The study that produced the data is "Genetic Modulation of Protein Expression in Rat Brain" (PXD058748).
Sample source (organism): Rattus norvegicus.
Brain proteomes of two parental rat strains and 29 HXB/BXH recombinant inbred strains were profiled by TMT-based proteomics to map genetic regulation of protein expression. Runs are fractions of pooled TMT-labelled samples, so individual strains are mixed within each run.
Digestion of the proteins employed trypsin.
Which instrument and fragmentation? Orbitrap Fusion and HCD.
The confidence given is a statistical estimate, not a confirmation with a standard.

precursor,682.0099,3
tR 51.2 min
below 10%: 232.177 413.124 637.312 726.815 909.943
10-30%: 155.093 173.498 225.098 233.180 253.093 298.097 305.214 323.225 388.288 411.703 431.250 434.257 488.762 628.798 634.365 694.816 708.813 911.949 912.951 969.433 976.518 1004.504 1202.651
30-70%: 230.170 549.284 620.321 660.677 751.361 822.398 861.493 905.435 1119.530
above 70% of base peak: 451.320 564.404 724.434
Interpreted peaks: [(225.098, "int(DH-CO)"), (253.093, "int(DH)"), (298.097, "int(HC(+57.02))"), (305.214, "cleaved tag"), (413.124, "int(DHC(+57.02))"), (431.250, "y4++"), (434.257, "b1"), (451.320, "y1"), (488.762, "y5++"), (549.284, "b2"), (564.404, "y2"), (620.321, "b3"), (660.677, "precursor-CH4SO+++"), (724.434, "y3"), (751.361, "b4"), (822.398, "b5"), (861.493, "y4"), (905.435, "b6-CH4SO"), (969.433, "b6"), (976.518, "y5"), (1004.504, "b7-CH4SO"), (1119.530, "b8-CH4SO")]
Putative peptide: (+304.21)-EDAMAM(+15.99)VDHC(+57.02)LK(+304.21), probability 0.99
Molecular formula: C73[13C]14H144N18[15N]4O27S3 | Monoisotopic mass: 2043.0084 Da | Cleavages seen: 11 of 11 | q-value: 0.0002 | From protein: Matrin-3 (Matr3, P43244) | Protein positions: 543-554 | Species: Rattus norvegicus | Residues whose order the peaks leave open: none